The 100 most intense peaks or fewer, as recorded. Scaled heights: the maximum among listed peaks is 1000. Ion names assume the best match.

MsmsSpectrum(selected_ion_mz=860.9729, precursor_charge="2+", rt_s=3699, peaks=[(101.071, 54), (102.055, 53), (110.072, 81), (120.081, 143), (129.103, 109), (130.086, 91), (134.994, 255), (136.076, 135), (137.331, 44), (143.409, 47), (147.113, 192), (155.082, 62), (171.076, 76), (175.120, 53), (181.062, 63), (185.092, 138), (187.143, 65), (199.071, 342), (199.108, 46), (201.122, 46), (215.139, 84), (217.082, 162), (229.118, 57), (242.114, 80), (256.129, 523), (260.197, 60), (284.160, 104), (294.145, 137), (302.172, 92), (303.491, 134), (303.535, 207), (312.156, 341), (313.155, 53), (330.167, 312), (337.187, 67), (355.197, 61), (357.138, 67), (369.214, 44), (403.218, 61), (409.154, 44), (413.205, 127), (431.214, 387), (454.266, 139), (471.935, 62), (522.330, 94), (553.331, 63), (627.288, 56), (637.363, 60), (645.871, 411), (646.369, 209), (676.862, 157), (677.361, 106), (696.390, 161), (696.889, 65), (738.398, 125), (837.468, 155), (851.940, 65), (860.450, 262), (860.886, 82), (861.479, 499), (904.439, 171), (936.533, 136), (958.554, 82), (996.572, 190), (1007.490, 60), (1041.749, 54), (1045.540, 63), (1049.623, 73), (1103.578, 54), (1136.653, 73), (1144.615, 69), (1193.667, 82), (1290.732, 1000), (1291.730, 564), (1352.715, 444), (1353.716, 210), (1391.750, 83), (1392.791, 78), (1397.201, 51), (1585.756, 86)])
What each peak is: 147.11: y1 +K, 522.33: y4 +YLV, 637.36: y5 +D, 738.40: y6 +T, 837.47: y7 +V, 936.53: y8 +V, 1049.62: y9 +L, 1136.65: y10 +S, 1193.67: y11 +G, 1290.73: y12 +P, 645.87: y12++, 696.39: y13++ +T, 217.08: b2 +[Acetyl]-SS, 330.17: b3 +L, 431.21: b4 +T, 129.10: y1-H2O, 130.09: y1-NH3, 199.07: b2-H2O, 312.16: b3-H2O, 413.21: b4-H2O, 102.06: a1, 302.17: a3, 403.22: a4, 155.08: int(PG), 187.14: int(LT-CO), 199.11: int(TP), 201.12: int(SL), 215.14: int(LT), 242.11: int(PGS), 256.13: int(TPG), 355.20: int(PGSL), 369.21: int(LTPG), 454.27: int(PGSLV), 553.33: int(PGSLVV), 136.08: Y immonium, 646.37: y12++ iso1, 696.89: y13++ iso1, 1291.73: y12 iso1
Sequence: [Acetyl]-SSLTPGSLVVTDYLVK
Certainty: highly likely, 85%
Alternatives: -
Modifications: acetylation on the N-terminus | Calculated monoisotopic mass: 1719.9295 Da | Error: +1.0 ppm | Explained intensity: 58% | Protein: Aconitate hydratase (acnA, A0ABT6TQS6) | Protein positions: 476-491

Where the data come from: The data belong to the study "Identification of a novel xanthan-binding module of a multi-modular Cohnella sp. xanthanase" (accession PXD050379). The biological source of the sample is Cohnella sp. Digestion of the proteins employed trypsin. Acquisition: HCD on Q Exactive HF.